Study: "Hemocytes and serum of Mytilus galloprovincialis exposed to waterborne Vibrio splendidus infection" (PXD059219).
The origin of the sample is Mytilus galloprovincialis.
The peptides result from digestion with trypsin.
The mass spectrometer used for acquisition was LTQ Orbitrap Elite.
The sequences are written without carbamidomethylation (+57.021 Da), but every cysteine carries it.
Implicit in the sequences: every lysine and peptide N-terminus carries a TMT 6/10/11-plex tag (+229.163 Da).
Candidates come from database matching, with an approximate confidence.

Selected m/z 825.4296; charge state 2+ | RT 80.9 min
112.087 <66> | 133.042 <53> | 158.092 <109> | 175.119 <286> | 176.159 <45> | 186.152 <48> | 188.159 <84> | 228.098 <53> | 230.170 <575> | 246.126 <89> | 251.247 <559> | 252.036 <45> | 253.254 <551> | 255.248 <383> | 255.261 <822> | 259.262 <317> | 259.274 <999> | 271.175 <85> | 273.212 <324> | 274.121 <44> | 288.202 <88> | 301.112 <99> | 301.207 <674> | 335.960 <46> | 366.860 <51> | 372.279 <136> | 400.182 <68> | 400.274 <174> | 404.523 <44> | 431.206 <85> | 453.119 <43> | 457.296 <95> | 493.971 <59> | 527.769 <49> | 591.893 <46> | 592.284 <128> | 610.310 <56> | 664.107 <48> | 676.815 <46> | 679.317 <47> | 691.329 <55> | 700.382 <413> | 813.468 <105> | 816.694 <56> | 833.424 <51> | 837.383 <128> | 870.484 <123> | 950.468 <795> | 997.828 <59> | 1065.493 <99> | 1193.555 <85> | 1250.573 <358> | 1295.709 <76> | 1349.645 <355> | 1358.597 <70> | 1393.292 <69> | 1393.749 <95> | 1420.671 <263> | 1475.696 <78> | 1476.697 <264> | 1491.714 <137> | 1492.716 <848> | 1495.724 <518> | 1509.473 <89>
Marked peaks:
- y1 +R, 175.119
- y2 +L, 288.202
- y5 +GSC, 592.284
- y6 +S, 679.317
- y8 +GT, 837.383
- y9 +L, 950.468
- y10 +D, 1065.493
- y11 +Q, 1193.555
- y12 +G, 1250.573
- y13 +V, 1349.645
- b1 +A, 301.207
- b2 +V, 400.274
- b3 +G, 457.296
- b5 +QD, 700.382
- b6 +L, 813.468
- b7 +G, 870.484
- y1-17, 158.092
- y2-17, 271.175
- y3-17, 431.206
- a1, 273.212
- a2, 372.279
- int(GQD), 301.112
- int(VGQD), 400.182
- immonium R-17, 112.087
- immonium C(cam), 133.042
- cleaved tag, 230.170
ID: AVGQDLGTSGSCLR (very high)
Chemical formula: C64[13C]4H117N20[15N]O24S | Monoisotopic mass: 1648.8406 Da | Precursor error: +2.5 ppm | Intensity explained: 43% | Protein match: Collagen, type IV, alpha (MGAL_10B012425, A0A8B6CMT7) | Protein positions: 1547-1560 | Species: Mytilus galloprovincialis | Order not fixed by the main ion series: G10-C12